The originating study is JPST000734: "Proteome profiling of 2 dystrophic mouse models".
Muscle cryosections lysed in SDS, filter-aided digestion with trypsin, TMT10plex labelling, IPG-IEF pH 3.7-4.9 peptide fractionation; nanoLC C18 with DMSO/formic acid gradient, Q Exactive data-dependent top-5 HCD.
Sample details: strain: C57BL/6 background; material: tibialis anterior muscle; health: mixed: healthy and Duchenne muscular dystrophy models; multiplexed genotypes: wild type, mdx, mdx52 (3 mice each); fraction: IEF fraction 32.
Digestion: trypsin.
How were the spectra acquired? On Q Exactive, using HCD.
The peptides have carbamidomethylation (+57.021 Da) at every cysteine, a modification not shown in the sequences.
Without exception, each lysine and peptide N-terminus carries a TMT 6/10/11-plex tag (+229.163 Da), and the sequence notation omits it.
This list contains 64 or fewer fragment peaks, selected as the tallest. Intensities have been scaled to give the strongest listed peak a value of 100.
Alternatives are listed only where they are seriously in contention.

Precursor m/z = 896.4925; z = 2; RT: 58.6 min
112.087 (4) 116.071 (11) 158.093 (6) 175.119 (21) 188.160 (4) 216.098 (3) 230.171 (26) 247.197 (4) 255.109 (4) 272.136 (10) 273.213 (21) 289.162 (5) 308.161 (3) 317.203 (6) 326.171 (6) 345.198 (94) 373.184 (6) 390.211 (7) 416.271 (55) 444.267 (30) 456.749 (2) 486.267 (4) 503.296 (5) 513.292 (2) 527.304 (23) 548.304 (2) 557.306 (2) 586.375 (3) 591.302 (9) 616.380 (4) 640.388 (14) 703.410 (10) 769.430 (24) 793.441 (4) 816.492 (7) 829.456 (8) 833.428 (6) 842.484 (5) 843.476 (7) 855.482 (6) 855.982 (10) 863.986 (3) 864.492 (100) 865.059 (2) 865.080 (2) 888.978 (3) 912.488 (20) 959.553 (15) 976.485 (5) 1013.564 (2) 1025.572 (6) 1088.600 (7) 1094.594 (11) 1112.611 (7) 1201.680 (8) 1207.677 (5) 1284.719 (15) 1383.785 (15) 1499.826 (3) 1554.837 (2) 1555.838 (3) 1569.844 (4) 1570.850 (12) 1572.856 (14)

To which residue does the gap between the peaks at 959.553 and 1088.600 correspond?
A gap of 129.047 fits glutamate (E), residue mass 129.043.

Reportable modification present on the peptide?
Yes, it bears oxidation on M3 and methylation on E6.

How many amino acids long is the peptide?
13 residues long.

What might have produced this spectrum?
DVM(ox)LEE(me)LSLLTNR - probable

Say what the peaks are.
112.087: Imm-R-NH3, 158.093: y1-NH3, 175.119: y1, 216.098: internal-TN, 230.171: cleaved tag, 272.136: y2-NH3, 289.162: y2, 317.203: a1, 345.198: b1, 373.184: y3-NH3, 390.211: y3, 416.271: a2, 444.267: b2, 486.267: y4-NH3, 503.296: y4, 527.304: b3-CH4SO, 591.302: b3, 616.380: y5, 640.388: b4-CH4SO, 703.410: y6, 769.430: b5-CH4SO, 816.492: y7, 833.428: b5, 864.492: prec-CH4SO²⁺, 912.488: b6-CH4SO, 959.553: y8, 976.485: b6, 1025.572: b7-CH4SO, 1088.600: y9, 1112.611: b8-CH4SO, 1201.680: y10, 1284.719: y11-CH4SO, 1383.785: y12-CH4SO

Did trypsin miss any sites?
Missed cleavages: none.

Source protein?
Myozenin-1 (Myoz1, Q9JK37), residues 43 to 55.